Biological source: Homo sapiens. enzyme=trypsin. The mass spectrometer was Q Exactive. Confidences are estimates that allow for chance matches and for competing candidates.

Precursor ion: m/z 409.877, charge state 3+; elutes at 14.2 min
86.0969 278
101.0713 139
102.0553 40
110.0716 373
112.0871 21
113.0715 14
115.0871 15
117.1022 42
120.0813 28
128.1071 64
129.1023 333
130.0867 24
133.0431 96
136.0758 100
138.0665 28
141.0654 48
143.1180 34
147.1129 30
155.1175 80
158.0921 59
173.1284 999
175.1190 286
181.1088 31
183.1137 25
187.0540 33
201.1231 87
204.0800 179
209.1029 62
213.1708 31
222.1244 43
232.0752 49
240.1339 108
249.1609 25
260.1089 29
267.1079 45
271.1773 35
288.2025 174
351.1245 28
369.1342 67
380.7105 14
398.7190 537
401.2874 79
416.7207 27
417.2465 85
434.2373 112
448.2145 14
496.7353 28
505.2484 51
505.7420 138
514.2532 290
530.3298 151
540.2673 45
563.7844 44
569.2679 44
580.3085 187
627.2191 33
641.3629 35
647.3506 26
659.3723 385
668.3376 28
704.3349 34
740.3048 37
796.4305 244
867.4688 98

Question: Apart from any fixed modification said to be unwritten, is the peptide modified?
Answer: Yes. To report: carbamidomethylation on C3.

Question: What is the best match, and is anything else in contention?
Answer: TVC(cam)AHEELLR (almost certain, 99%)

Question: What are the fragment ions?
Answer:
86.0969 → Imm-L/I
102.0553 → Imm-E
110.0716 → Imm-H
112.0871 → Imm-R-NH3
133.0431 → Imm-C(cam)
158.0921 → y1-NH3
173.1284 → a2
175.1190 → y1
181.1088 → int. AH-CO
183.1137 → b2-H2O
201.1231 → b2
204.0800 → int. C(cam)A-CO
209.1029 → int. AH
232.0752 → int. C(cam)A
267.1079 → int. HE
271.1773 → y2-NH3
288.2025 → y2
369.1342 → int. C(cam)AH
398.7190 → y6^2
401.2874 → y3
434.2373 → y7^2
505.2484 → y8-H2O^2
505.7420 → y8-NH3^2
514.2532 → y8^2
530.3298 → y4
563.7844 → y9^2
641.3629 → y5-H2O
659.3723 → y5
796.4305 → y6
867.4688 → y7

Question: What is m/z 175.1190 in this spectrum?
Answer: mz=175.1190; ion=y1; description=the last residue (R), charge 1+

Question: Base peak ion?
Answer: It is a2 at m/z 173.1284: the first 2 residues (TV), charge 1+, minus CO.

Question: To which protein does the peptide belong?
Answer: Microfibrillar-associated protein 2 (MFAP2, P55001), residues 140 to 149.

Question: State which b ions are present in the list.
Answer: b2.